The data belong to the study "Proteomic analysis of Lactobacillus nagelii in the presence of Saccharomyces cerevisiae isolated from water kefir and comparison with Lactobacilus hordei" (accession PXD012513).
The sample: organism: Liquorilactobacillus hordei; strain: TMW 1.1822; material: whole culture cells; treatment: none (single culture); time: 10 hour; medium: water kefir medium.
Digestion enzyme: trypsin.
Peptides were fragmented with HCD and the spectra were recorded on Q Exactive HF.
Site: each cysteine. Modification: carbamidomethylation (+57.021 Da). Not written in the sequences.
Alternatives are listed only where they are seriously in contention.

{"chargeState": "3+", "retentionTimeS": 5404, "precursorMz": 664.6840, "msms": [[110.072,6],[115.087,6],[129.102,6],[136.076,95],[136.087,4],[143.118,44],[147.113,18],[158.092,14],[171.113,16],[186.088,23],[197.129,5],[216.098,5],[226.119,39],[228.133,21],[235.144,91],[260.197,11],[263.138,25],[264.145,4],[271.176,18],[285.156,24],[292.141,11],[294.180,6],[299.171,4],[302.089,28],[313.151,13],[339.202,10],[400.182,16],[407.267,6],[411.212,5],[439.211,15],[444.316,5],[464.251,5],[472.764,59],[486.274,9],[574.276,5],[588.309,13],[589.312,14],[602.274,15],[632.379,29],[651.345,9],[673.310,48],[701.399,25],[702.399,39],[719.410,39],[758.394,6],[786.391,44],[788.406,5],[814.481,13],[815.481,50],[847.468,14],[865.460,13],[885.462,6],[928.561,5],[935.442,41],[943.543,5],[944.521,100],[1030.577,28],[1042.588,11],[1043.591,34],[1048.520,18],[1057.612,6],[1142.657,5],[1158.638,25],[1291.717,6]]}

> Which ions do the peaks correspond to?
- 147.113: y1
- 294.180: y2
- 407.267: y3
- 632.379: y5
- 719.410: y6
- 847.468: y7
- 944.521: y8
- 472.764: y8 2+
- 1057.612: y9
- 1291.717: y11
- 788.406: y13 2+
- 865.460: y15 2+
- 263.138: b2
- 935.442: b8
- 1048.520: b9
- 129.102: y1-H2O
- 701.399: y6-H2O
- 464.251: y8-NH3 2+
- 235.144: a2
- 216.098: internal QS
- 226.119: internal PQ
- 292.141: internal PGH
- 313.151: internal PQS
- 339.202: internal LPQ
- 439.211: internal PGHF
- 486.274: internal PQLF
- 602.274: internal PGHFY
- 651.345: internal PQSPQL
- 673.310: internal PGHFYA
- 110.072: imm. H
- 136.076: imm. Y

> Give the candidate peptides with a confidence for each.
1) VYPGHFYALPQSPQLFK [99%]
Probably co-isolated: GIGASQIEEALIK, charge 2, m/z 664.87; its peaks: b2 171.113, b3 228.133, y2 260.197, b4 299.171, y4 444.316, y6 702.399, y8 943.543, y9 1030.577, y11 1158.638